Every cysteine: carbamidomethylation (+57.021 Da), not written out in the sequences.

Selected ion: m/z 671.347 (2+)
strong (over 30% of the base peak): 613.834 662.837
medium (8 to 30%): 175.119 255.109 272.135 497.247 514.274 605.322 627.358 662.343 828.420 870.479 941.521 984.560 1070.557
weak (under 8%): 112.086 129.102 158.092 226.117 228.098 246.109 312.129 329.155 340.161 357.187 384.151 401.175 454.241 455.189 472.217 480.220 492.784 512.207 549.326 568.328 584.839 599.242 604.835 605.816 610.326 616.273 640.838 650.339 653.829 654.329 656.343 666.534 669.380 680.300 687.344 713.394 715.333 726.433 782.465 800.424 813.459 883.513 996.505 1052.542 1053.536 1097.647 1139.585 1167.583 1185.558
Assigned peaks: {"613.834": "y12^2", "662.837": "prec-NH3^2", "828.420": "b8", "662.343": "prec-H2O^2", "514.274": "y5", "175.119": "y1", "255.109": "b2-NH3", "1070.557": "y11", "941.521": "y10", "497.247": "y5-NH3", "870.479": "y9", "605.322": "y12-NH3^2", "627.358": "y6", "272.135": "b2", "1167.583": "b12", "384.151": "b3-NH3", "715.333": "b7", "800.424": "a8", "813.459": "y8", "401.175": "b3", "454.241": "b9-H2O^2", "726.433": "y7", "1053.536": "b11", "1052.542": "y11-H2O", "996.505": "b10", "329.155": "y3-NH3", "1139.585": "a12", "687.344": "a7", "455.189": "b4-NH3", "158.092": "y1-NH3", "616.273": "b6", "357.187": "internal REA", "340.161": "internal PAGN", "472.217": "b4", "610.326": "y6-NH3", "604.835": "y12-H2O^2", "112.086": "imm(R-NH3)", "599.242": "b6-NH3", "512.207": "b5-NH3", "226.117": "internal PAG"}
Match: DREAGSVLPAGNR
ID confidence: 0.99
PTMs: none
Explained intensity: 82%
Measured neutral mass: 1340.679 Da
Order not shown by the fragments: P9-A10

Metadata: Experimental condition: run type: standard. Frag. method: HCD. These are synthetic peptides, not a digest.